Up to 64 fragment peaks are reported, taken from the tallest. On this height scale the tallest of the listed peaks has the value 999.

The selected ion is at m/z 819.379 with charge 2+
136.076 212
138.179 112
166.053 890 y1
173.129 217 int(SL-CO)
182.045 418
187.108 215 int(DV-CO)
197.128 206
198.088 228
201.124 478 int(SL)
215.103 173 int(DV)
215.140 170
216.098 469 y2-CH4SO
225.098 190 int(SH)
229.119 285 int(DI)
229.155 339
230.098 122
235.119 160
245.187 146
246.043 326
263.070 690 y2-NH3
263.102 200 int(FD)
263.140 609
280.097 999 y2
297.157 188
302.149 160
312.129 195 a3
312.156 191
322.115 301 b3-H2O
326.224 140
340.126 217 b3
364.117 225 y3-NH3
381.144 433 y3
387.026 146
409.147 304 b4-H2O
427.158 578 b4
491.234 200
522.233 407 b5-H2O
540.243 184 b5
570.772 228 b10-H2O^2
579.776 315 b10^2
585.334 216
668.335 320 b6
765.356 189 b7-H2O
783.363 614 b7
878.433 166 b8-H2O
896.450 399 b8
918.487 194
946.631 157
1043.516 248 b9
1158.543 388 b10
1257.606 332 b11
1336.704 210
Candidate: DSHSLKDIFDVTNM[+15.9949] - 99%
PTMs: oxidation on M14 | Share of listed intensity explained: 69% | Cleavages seen: 11 of 13 | From protein: ATP-dependent RNA helicase (B0511.6, O61815) | Order not fixed by the main ion series: D1-H3

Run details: Species of origin: Caenorhabditis elegans. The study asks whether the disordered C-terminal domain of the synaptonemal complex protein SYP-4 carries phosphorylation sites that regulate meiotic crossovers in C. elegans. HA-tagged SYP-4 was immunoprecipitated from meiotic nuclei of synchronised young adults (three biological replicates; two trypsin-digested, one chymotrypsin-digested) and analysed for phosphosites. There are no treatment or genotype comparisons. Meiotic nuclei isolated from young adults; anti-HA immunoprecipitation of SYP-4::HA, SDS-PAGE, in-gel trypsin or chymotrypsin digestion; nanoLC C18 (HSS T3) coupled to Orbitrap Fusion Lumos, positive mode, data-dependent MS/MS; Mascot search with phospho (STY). Sample details: strain: syp-4::ha(ie29); gfp::cosa-1(meIs8); genotype: HA-tagged SYP-4, GFP-tagged COSA-1; material: meiotic nuclei from germline; time: young adult (48 hours after L1); medium: peptone-enriched nematode growth medium with E. coli OP50; treatment: bait: anti-HA antibody (SYP-4::HA); extract: anti-HA immunoprecipitation, in-gel digestion. Cleaved with chymotrypsin.